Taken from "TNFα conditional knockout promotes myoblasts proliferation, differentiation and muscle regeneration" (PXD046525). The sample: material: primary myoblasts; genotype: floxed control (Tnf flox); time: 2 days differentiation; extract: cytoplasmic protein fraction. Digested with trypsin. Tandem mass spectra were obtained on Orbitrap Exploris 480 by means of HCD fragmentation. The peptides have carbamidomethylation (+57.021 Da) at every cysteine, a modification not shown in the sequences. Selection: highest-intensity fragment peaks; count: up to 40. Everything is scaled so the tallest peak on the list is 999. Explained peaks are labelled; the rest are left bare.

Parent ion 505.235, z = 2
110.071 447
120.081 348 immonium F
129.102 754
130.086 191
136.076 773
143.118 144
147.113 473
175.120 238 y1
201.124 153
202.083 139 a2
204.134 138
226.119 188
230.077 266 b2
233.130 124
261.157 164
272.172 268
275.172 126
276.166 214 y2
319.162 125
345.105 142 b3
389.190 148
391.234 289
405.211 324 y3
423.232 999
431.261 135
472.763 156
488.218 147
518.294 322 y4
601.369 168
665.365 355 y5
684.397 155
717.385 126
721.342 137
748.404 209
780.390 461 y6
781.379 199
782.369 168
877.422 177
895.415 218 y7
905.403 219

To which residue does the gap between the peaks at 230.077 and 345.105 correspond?
The gap is 115.028, which matches aspartate (D), residue mass 115.027.

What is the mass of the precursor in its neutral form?
Take the m/z, subtract 1.00728, multiply what remains by 2, and you get 1008.455 Da.

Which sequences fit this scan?
NDDFIETR
Posterior probability: 99%

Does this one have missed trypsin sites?
There are none.

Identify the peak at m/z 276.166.
The ion at m/z 276.166 is y2, corresponding to the last 2 residues (TR), charge 1+.

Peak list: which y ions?
y1, y2, y3, y4, y5, y6 and y7.

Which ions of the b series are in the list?
b2 and b3.